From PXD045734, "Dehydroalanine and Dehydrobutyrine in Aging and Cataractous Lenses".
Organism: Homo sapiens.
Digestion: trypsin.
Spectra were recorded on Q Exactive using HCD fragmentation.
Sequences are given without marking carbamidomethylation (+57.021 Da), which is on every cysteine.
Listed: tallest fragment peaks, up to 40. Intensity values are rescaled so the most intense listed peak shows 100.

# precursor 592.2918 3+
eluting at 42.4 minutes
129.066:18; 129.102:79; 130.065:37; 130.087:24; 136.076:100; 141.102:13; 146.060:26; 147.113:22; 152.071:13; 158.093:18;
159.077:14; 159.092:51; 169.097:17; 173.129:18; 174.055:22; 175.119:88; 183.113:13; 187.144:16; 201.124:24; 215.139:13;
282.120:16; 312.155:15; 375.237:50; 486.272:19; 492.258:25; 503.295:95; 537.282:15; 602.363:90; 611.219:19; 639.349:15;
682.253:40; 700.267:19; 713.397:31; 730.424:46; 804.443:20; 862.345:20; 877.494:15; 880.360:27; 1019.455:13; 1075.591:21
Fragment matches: 141.102 (internal-AP-28), 158.093 (y1-17), 159.092 (immonium W), 169.097 (internal-AP), 173.129 (internal-SI-28), 175.119 (y1), 183.113 (internal-SI-18), 201.124 (internal-SI), 282.120 (internal-GSH), 375.237 (y3), 486.272 (y4-17), 503.295 (y4), 602.363 (y5), 611.219 (b5-18), 682.253 (b6-18), 700.267 (b6), 713.397 (y6-17), 730.424 (y6), 877.494 (y7), 880.360 (b8-18), 1075.591 (y9)
Putative peptide: EW(diox)GSHAPTFQVQSIR
Assignment confidence: 85%
Other candidates: none close
PTMs: dioxidation on W2 | Matched intensity: 59% | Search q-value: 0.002 | Taxon: Homo sapiens | Neutral mass: 1773.854 Da